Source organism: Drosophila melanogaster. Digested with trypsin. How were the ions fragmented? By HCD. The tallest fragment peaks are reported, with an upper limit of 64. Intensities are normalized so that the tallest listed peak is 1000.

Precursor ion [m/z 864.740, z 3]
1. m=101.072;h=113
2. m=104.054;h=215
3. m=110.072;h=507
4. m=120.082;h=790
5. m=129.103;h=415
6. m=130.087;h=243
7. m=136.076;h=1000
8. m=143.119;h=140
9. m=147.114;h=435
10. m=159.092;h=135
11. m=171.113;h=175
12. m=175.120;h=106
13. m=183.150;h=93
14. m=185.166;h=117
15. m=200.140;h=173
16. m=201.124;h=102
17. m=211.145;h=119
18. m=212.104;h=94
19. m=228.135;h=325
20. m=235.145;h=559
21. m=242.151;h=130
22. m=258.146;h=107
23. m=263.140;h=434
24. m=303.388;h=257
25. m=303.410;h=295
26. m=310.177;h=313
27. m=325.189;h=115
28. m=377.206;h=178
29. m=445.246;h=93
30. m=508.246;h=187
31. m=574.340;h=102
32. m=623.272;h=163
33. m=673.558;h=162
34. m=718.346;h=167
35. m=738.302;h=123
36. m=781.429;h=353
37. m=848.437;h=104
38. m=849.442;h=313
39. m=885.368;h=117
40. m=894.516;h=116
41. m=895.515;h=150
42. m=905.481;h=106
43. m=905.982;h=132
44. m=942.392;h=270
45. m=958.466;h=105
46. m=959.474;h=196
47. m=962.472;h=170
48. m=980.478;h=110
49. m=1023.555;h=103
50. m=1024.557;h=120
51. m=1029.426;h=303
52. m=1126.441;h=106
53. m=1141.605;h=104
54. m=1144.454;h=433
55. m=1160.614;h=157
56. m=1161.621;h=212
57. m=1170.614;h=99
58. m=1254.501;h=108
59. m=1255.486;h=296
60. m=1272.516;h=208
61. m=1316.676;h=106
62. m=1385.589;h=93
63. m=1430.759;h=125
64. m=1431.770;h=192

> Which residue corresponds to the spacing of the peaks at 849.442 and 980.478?
Subtraction gives 131.036, which matches the residue mass of methionine (M) (131.040).

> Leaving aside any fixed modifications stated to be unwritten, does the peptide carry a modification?
No.

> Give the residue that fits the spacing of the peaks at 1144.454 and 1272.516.
Subtraction gives 128.062, which matches the residue mass of glutamine (Q) (128.059).

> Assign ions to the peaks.
immonium Q 101.072, immonium M 104.054, immonium F 120.082, y1-H2O 129.103, y1-NH3 130.087, immonium Y 136.076, y1 147.114, internal LN-CO 200.140, internal LS 201.124, internal LN 228.135, a2 235.145, internal IQ 242.151, y2-H2O 258.146, b2 263.140, y3 377.206, b4-H2O 445.246, y4 508.246, y5 623.272, b7-H2O 718.346, y6 738.302, b8 849.442, y7 885.368, y8 942.392, b9-H2O 962.472, b9 980.478, y9 1029.426, y10-H2O 1126.441, y10 1144.454, y11-H2O 1254.501, y11-NH3 1255.486, y11 1272.516, y12 1385.589, b13-H2O 1430.759, b13-H2O iso1 1431.770

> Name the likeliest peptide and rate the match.
VYLSADSLMLNIQDSGFDDMTEK (confidence 99%)

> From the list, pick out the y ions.
y1, y3, y4, y5, y6, y7, y8, y9, y10, y11 and y12.

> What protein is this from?
Prohibitin (Phb2, A8DYI6), residues 272 to 294.

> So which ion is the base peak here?
Ion: immonium Y. m/z: 136.076. Corresponds to the immonium ion of tyrosine.